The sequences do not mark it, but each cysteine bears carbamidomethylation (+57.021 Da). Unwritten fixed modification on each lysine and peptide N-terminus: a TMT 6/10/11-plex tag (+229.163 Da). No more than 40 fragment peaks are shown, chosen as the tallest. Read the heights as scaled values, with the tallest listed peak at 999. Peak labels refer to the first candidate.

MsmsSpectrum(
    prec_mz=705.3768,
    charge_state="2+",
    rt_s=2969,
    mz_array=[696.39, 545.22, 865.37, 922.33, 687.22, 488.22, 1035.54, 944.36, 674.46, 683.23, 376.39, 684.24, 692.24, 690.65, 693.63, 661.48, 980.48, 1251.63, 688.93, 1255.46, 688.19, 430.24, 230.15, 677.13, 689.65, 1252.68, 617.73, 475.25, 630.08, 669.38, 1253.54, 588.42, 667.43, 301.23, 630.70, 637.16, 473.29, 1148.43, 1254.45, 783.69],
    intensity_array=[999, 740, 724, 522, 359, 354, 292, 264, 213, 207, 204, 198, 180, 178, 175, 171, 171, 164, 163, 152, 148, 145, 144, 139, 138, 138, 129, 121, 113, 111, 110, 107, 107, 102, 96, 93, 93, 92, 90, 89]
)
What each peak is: 488.22 y4; 865.37 y7 +FTE; 980.48 y8 +D; 301.23 b1 +A; 430.24 b2 +E; 545.22 b3 +D; 692.24 b4 +F; 922.33 b6 +TE; 1035.54 b7 +I; 1148.43 b8 +L; 696.39 prec-H2O++
Candidate sequences:
* AEDFTEILSR - near certain, 99%
Modified residues: only the fixed ones | Elemental formula: C59[13C]4H101N14[15N]O21 | Calculated mass: 1408.7401 Da | Share of listed intensity explained: 49% | Cleavages seen: 7 of 9 | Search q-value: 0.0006 | From protein: Vitamin D-binding protein (Gc, P21614) | Location: 255-264 | Measured neutral mass: 1408.739 Da | Order not shown by the fragments: T5-E6, S9-R10

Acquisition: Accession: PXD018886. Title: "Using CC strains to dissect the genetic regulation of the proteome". Species sampled: Mus musculus. Sample details: material: liver; strain: Collaborative Cross inbred strains (mixed); mixed: 10 Collaborative Cross mice of both sexes plus pooled reference channel. Protein cleavage by trypsin. The mass spectrometer used was Orbitrap Fusion Lumos, with CID as the fragmentation method. Fragment masses are of low resolution, good to about 0.5 m/z.